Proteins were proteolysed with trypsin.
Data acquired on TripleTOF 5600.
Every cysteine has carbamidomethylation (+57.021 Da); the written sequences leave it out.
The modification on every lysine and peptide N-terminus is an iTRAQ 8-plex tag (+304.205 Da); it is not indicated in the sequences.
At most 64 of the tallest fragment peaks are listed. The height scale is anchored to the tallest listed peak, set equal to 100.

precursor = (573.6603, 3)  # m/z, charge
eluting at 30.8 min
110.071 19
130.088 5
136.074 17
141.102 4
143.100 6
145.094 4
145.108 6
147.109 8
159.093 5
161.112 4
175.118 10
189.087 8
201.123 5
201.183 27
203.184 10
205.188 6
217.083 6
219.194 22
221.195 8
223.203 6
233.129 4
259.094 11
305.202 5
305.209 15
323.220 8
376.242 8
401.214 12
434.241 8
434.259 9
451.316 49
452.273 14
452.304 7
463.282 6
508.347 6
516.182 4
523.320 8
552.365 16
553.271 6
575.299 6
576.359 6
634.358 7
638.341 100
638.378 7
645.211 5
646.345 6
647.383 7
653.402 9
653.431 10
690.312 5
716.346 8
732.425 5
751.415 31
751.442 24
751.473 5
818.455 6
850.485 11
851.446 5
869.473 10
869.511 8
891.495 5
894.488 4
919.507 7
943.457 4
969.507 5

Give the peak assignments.
y1+ +K = 451.316, y2+ +T = 552.365, y3+ +T = 653.402, y5+ +SE = 869.473, y9++ = 634.358, b1+ +F = 452.273, b2+ +A = 523.320, b3+ +D = 638.341, b4+ +L = 751.442, b5+ +V = 850.485, b6-H2O+ = 919.507, tag ion = 305.209

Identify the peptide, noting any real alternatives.
* FADLVSETTK (high, 99%)

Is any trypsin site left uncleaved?
None present.

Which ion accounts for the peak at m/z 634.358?
mz=634.358; ion=y9++; description=the last 9 residues (ADLVSETTK), charge 2+

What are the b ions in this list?
b1, b2, b3, b4 and b5.

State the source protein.
BSD domain-containing protein (Ahy_B05g076862, A0A444Z417), residues 39 to 48; the same sequence is also encoded elsewhere (other genes: 1).